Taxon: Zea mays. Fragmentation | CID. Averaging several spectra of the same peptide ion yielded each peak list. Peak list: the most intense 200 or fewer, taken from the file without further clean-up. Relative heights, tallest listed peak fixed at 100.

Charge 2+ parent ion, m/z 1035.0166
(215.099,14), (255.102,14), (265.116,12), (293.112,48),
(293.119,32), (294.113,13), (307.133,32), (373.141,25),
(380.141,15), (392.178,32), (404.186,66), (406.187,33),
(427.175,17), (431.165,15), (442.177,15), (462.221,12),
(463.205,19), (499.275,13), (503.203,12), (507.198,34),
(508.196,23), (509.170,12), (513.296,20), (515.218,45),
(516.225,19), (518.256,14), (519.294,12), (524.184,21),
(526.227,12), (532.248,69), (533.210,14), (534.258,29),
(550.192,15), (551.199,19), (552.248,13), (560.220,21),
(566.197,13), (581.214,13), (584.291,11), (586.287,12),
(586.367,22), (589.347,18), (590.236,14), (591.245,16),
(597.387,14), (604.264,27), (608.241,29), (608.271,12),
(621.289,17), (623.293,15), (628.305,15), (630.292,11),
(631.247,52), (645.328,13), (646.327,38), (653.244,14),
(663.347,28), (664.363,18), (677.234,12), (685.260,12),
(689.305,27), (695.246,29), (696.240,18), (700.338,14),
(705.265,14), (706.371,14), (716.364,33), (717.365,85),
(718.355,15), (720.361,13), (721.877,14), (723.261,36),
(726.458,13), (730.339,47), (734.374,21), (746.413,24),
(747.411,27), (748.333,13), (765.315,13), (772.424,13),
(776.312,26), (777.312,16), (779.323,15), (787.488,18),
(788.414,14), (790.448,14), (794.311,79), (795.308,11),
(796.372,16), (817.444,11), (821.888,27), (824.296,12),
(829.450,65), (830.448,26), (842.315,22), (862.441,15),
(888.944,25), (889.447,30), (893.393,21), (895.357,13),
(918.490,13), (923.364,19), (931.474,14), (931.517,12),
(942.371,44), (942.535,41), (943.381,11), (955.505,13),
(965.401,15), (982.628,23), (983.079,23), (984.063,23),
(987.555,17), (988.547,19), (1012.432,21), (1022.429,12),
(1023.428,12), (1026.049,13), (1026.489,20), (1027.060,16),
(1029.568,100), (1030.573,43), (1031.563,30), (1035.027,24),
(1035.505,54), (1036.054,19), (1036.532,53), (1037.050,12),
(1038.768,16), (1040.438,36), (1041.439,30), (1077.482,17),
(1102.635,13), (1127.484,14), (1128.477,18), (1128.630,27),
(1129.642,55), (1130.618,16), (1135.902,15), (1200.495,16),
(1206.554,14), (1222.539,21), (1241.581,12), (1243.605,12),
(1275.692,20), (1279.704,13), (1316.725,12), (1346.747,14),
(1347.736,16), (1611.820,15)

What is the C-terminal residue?
Lysine, K.

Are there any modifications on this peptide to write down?
Yes. Modification list: carbamidomethylation on C17.

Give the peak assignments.
y2 +C(+57.02)K 307.133, y3 +P 404.186, y4 +Q 532.248, y5 +L 645.328, y6 +A 716.364, y7 +L 829.450, y8 +L 942.535, y9 +S 1029.568, y10 +V 1128.630, y11 +F 1275.692, y12 +A 1346.747, y16^2 888.944, b2 +YE 293.112, b3 +V 392.178, b4 +D 507.198, b5 +T 608.241, b6 +D 723.261, b7 +A 794.311, b9 +FV 1040.438, b10 +S 1127.484, y4-NH3 515.218, y5-NH3 628.305, b5-H2O 590.236, b6-H2O 705.265, b7-H2O 776.312, b8-H2O 923.364, b9-H2O 1022.429, b11-H2O 1222.539, a2 265.116, precursor-NH3^2 1026.489, int(VDTD) 431.165, b2+i 294.113, b4+i 508.196, y4-NH3+i 516.225, b7-H2O+i 777.312, b7+i 795.308, y7+i 830.448, y16^2+i 889.447, b9-H2O+i 1023.428, y9+i 1030.573, y9+2i 1031.563, b9+i 1041.439, b10+i 1128.477, y12+i 1347.736

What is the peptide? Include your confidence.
{"YEVDTDAFVSLLALQPC(+57.02)K": "high, 99%"}

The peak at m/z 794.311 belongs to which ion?
The signal at m/z 794.311 corresponds to b7, namely the first 7 residues (YEVDTDA), charge 1+.

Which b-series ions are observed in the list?
b2, b3, b4, b5, b6, b7, b9 and b10.